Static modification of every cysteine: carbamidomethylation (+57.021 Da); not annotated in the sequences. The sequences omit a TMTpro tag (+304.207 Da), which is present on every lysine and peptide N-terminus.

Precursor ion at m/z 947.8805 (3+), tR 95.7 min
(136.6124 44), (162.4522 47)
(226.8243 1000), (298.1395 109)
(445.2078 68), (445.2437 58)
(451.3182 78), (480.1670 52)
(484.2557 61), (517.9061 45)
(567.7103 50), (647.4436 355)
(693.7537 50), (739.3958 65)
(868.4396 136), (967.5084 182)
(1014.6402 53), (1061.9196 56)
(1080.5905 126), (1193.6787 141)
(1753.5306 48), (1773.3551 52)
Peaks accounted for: 451.3182 y1 +K, 647.4436 y3 +PV, 739.3958 b4, 868.4396 b5 +E, 967.5084 b6 +V, 1080.5905 b7 +I, 1193.6787 b8 +L, 298.1395 int. PAE, 445.2078 int. PAEF, 445.2437 int. PIYA
Proposed peptide: ATFDEVILPIYAPAEFIPVK 90%
Modified residues: only the fixed ones
Formula: C125[13C]14H215N23[15N]4O35
Precursor mass error: -1.0 ppm
Observed mass: 2840.620 Da
Order not fixed by the main ion series: A1-D4, P9-I17, P18-V19

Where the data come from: Protein digestion was performed with trypsin. Data were collected on Orbitrap Fusion Lumos.